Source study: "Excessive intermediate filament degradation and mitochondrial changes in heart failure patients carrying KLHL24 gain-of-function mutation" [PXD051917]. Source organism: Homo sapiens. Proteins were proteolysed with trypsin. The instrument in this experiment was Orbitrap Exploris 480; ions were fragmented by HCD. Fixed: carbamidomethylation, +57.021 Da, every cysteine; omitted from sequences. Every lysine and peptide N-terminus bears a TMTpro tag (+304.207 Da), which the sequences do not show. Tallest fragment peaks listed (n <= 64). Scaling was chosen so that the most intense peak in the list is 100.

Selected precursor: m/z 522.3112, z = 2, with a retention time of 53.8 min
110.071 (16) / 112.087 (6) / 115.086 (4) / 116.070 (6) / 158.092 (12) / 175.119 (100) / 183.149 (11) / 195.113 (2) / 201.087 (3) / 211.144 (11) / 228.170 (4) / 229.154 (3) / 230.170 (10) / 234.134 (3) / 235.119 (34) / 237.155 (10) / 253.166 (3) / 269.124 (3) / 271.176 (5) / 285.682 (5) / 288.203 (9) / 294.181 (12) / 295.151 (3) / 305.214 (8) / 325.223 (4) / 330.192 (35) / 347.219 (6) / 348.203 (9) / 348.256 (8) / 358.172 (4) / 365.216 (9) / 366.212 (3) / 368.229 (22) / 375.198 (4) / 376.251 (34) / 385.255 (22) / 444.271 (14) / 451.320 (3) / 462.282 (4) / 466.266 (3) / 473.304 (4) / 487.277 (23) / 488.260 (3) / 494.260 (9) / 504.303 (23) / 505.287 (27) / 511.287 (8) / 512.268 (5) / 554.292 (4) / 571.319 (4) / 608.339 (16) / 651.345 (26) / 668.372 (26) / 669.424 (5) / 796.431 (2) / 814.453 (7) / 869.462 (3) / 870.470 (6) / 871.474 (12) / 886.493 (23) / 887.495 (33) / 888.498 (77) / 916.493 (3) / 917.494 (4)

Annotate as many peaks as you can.
m/z 175.119: y1
m/z 375.198: y3
m/z 571.319: y5
m/z 668.372: y6
m/z 376.251: b1
m/z 473.304: b2
m/z 669.424: b4
m/z 158.092: y1-NH3
m/z 358.172: y3-NH3
m/z 554.292: y5-NH3
m/z 651.345: y6-NH3
m/z 348.256: a1
m/z 294.181: internal-PPV
m/z 365.216: internal-PPVA
m/z 494.260: internal-PPVAE
m/z 112.087: immonium R-NH3
m/z 305.214: cleaved tag

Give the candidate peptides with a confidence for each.
1. APPVAER | 0.90